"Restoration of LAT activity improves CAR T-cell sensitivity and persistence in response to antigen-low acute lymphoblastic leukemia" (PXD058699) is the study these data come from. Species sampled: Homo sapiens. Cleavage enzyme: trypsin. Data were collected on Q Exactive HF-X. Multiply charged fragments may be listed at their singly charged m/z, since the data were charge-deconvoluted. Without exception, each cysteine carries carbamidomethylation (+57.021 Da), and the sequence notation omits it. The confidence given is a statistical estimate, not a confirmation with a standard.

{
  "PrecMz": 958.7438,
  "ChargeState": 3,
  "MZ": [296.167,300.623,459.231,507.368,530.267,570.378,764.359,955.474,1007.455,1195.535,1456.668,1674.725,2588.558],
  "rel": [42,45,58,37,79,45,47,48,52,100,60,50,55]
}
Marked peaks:
y2 +DR[+6.0201]	296.167
y3 +Y	459.231
y4 +A	530.267
y6 +SF	764.359
y9-H3PO4	1007.455
y11-H3PO4	1195.535
y13-H3PO4	1456.668
Hits:
1. SHTVTTTASSFAENFSTSS[+79.9663]SSFAYDR[+6.0201] | 0.35
2. SHTVTTTASSFAENFSTS[+79.9663]SSSFAYDR[+6.0201] | 0.25
3. SHTVTTTASSFAENFSTSSS[+79.9663]SFAYDR[+6.0201] | 0.25
From protein: CKLF-like MARVEL transmembrane domain-containing protein 8 (CMTM8, Q8IZV2)
Protein positions: 9-34